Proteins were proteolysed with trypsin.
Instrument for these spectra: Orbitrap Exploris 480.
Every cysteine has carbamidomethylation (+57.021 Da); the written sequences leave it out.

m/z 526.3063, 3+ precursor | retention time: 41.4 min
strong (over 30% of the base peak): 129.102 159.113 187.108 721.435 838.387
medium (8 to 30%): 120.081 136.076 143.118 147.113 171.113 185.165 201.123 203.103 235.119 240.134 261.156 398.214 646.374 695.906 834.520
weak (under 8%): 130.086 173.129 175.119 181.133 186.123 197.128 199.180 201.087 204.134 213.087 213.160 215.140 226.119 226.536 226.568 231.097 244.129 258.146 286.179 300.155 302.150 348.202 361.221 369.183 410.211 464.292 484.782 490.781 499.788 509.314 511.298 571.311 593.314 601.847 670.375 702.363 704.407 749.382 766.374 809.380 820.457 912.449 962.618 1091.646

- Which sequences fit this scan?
  1. SVVAEEKLPLLHNK: 99%

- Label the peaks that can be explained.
    129.102 y1-H2O
  130.086 y1-NH3
  143.118 int. VA-CO
  147.113 y1
  159.113 a2
  171.113 int. VA
  187.108 b2
  201.087 int. AE
  240.134 int. EK-H2O
  244.129 y2-NH3
  258.146 int. EK
  261.156 y2
  286.179 b3
  300.155 int. VAE
  361.221 y6 2+
  398.214 y3
  511.298 y4
  601.847 y10-H2O 2+
  646.374 y11 2+
  695.906 y12 2+
  704.407 y6-NH3
  721.435 y6
  834.520 y7
  962.618 y8

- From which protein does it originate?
  tRNA (guanine-N(7)-)-methyltransferase (trmB, H9UCX0), residues 221 to 234.

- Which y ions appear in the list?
  y1, y2, y3, y4, y6, y7, y8, y11 and y12.

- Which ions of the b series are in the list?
  b2 and b3.

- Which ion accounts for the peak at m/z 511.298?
  m/z 511.298 = y4; the last 4 residues (LHNK), charge 1+.